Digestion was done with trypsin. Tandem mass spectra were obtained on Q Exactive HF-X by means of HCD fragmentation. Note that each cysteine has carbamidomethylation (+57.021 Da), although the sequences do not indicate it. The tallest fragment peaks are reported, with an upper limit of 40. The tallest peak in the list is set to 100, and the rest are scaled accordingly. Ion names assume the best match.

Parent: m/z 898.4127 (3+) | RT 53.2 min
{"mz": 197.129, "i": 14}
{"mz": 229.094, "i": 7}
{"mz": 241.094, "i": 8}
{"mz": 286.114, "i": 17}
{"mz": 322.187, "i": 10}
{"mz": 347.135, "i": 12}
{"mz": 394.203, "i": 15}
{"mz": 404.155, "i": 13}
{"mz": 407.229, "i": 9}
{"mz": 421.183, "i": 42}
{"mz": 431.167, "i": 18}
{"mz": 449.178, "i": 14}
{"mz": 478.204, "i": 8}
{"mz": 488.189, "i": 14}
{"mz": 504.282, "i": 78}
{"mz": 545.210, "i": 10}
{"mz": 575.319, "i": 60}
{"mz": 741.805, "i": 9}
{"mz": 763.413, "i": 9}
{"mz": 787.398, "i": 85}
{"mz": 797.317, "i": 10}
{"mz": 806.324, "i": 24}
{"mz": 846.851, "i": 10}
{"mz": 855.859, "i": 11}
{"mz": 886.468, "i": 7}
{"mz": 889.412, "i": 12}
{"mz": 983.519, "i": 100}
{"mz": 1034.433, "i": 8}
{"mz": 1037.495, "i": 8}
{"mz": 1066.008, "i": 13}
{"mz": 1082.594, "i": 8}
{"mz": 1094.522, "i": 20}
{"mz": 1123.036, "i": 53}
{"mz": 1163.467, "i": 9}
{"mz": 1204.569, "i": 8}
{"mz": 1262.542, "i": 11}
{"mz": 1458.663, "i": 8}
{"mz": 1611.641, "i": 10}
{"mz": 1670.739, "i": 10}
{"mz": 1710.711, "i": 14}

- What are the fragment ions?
  y3	407.229
y4	504.282
y5	575.319
y7	787.398
y7++	394.203
y8	886.468
y9	983.519
y10	1082.594
y20++	1037.495
y21++	1066.008
y22++	1094.522
y23++	1123.036
y24++	1204.569
b4	229.094
b5	286.114
b6	449.178
b18++	741.805
b19	1611.641
b19++	806.324
b20	1710.711
b20++	855.859
b6-H2O	431.167
b7-H2O	488.189
b8-H2O	545.210
b19-H2O++	797.317
b20-H2O++	846.851
a6	421.183
int. VP	197.129

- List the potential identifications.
  GGGGGYGGGGGGGGREYEEVPVPDAPPYK - 0.99

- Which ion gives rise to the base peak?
  The ion observed at m/z 983.519 is y9. It represents the last 9 residues (PVPDAPPYK), charge 1+.